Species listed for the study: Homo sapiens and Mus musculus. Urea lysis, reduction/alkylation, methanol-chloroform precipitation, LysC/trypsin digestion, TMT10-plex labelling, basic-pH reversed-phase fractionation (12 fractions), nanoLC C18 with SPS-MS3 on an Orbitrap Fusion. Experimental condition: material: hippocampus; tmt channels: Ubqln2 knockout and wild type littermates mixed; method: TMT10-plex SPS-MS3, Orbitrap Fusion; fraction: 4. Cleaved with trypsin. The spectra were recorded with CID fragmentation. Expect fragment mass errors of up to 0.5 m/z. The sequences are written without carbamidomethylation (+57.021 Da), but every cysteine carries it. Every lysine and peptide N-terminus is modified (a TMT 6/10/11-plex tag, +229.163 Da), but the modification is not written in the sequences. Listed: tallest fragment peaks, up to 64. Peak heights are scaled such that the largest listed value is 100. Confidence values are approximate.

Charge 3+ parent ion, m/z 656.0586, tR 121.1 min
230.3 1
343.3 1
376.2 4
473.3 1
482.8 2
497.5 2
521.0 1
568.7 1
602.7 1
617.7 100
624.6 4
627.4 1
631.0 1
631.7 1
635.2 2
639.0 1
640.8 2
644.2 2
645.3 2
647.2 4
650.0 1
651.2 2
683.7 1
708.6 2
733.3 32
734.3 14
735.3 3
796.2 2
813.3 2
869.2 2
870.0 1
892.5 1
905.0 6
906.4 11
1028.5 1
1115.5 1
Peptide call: LILRPQAPDPMEK (0.80)
Neutral mass: 1965.154 Da
Fragment matches:
- 376.2: y1
- 617.7: b9^2
- 733.3: y4
- 734.3: y4 M+1